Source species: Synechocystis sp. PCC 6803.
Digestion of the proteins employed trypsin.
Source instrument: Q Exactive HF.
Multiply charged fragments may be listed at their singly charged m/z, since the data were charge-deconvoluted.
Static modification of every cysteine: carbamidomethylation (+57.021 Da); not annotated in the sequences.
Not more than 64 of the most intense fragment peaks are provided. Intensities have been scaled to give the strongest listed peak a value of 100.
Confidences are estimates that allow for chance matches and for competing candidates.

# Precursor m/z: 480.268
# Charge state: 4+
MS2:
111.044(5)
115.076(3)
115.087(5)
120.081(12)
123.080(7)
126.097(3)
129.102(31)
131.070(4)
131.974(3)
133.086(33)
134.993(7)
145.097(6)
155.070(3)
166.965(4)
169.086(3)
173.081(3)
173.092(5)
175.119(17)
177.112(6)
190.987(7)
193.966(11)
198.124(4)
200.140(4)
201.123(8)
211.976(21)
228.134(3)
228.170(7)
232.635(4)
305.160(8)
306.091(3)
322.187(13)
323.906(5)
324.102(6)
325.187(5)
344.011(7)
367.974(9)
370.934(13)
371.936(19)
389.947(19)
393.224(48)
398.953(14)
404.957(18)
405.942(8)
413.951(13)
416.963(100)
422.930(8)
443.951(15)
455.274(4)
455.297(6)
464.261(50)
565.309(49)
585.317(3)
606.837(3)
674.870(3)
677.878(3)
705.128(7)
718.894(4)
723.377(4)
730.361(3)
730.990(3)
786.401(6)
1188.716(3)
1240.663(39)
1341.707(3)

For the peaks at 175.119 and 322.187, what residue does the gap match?
The spacing of 147.068 matches phenylalanine (F), whose residue mass is 147.068.

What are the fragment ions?
y(4)+ 464.261
y(5)+ 565.309
y(3)+ 393.224
b(11)+ 1240.663
y(1)+ 175.119
y(2)+ 322.187
F immonium 120.081
y(2)-NH3+ 305.160
b(2)+ 228.170
b(4)+ 455.297
b(7)+ 786.401
b(3)-NH3+ 325.187
b(13)-H2O++ 718.894
y(4)++ 232.635
y(13)-H2O++ 723.377
internal NRLA 455.274
y(12)++ 674.870
b(10)++ 585.317

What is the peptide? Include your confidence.
KVNIDTDNRLAITAAFR
Match probability: 99%
Not ruled out: none